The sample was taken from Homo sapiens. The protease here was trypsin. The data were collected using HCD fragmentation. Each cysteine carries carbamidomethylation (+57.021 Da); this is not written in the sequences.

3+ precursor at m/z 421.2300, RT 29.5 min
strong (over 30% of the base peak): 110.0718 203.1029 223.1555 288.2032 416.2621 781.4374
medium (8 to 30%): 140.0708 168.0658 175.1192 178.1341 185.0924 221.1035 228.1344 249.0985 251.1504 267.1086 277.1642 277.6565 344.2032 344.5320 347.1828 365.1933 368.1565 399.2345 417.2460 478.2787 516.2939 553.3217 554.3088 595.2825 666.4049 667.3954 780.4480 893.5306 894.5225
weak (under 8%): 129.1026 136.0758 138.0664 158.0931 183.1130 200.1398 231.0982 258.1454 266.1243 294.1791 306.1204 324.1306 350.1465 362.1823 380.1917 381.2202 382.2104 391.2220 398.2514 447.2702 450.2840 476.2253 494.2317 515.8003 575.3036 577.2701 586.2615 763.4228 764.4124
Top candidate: TEHINIHQLR picked at isotope +1
Assignment confidence: probable, 90%
Mods: none
Bonds covered: 8 of 9
Source protein: Hematopoietic lineage cell-specific protein (HCLS1, P14317)
Location: 49-58
Observed mass: 1260.668 Da (M+1 peak)
Stretches of unproven order: T1-E2
Interpreted peaks: [(110.0718, "immonium H"), (158.0931, "y1-NH3"), (175.1192, "y1"), (200.1398, "int(IN-CO)"), (203.1029, "a2"), (223.1555, "int(HI-CO)"), (228.1344, "int(IN)"), (231.0982, "b2"), (249.0985, "int(EH-H2O)"), (251.1504, "int(HI)"), (266.1243, "int(HQ)"), (267.1086, "int(EH)"), (277.1642, "y4^2+"), (288.2032, "y2"), (344.2032, "y8^3+"), (350.1465, "b3-H2O"), (362.1823, "int(EHI-H2O)"), (365.1933, "int(HIN)"), (368.1565, "b3"), (380.1917, "int(EHI)"), (382.2104, "y6-NH3^2+"), (398.2514, "y3-H2O"), (399.2345, "y3-NH3"), (416.2621, "y3"), (447.2702, "y7^2+"), (478.2787, "int(HINI)"), (515.8003, "y8^2+"), (553.3217, "y4"), (577.2701, "b5-H2O"), (595.2825, "b5"), (666.4049, "y5"), (763.4228, "y6-NH3"), (780.4480, "y6"), (893.5306, "y7")]